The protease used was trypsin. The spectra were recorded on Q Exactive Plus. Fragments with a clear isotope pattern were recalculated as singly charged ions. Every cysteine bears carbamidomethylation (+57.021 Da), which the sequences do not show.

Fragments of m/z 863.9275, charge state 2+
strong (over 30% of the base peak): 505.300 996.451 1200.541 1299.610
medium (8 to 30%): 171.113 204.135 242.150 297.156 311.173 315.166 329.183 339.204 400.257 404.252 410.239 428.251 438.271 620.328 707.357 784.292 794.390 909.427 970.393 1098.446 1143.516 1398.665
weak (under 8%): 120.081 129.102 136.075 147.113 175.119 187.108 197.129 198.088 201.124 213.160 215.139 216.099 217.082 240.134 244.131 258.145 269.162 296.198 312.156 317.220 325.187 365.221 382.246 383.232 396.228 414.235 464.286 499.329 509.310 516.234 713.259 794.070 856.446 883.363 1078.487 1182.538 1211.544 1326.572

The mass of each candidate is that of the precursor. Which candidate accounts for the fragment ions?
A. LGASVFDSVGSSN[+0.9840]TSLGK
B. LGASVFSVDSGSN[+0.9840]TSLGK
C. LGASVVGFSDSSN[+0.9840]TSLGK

C
How many b and y ions match? 14 for A, 13 for B and 17 for C.

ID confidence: 99%
Identified fragments:
m/z 147.113: y1
m/z 204.135: y2
m/z 317.220: y3
m/z 404.252: y4
m/z 505.300: y5
m/z 620.328: y6
m/z 707.357: y7
m/z 794.390: y8
m/z 909.427: y9
m/z 996.451: y10
m/z 1143.516: y11
m/z 1200.541: y12
m/z 1299.610: y13
m/z 171.113: b2
m/z 242.150: b3
m/z 329.183: b4
m/z 428.251: b5
m/z 129.102: y1-H2O
m/z 187.108: y2-NH3
m/z 1182.538: y12-H2O
m/z 311.173: b4-H2O
m/z 410.239: b5-H2O
m/z 509.310: b6-H2O
m/z 400.257: a5
m/z 198.088: internal GAS-H2O
m/z 201.124: internal SL
m/z 216.099: internal GAS
m/z 217.082: internal N[+0.9840]T
m/z 240.134: internal ASV-H2O
m/z 258.145: internal ASV
m/z 315.166: internal GASV
m/z 120.081: Imm-F